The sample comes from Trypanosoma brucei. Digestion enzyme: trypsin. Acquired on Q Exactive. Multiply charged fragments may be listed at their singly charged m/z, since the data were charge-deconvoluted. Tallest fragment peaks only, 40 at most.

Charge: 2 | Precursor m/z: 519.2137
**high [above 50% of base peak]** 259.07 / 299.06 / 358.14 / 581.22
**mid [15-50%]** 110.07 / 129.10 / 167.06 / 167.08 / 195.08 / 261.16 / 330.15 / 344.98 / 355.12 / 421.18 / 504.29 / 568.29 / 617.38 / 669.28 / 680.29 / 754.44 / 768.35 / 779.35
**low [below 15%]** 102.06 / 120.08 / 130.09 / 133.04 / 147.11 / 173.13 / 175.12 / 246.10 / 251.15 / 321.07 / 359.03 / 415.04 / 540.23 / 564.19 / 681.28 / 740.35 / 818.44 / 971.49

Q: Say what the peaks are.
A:
* 147.11 = y1+
* 261.16 = y2+
* 421.18 = y3+
* 581.22 = y4+
* 680.29 = y5+
* 779.35 = y6+
* 259.07 = b2+
* 358.14 = b3+
* 129.10 = y1-H2O+
* 130.09 = y1-NH3+
* 564.19 = y4-NH3+
* 195.08 = b2-CH4SO+
* 330.15 = a3+
* 321.07 = int(C(cam)C(cam))
* 133.04 = imm(C(cam))

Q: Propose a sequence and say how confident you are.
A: (pyro)-QM(ox)VVC(cam)C(cam)NK
Match confidence: near certain

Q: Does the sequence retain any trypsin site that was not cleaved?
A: Count: 0.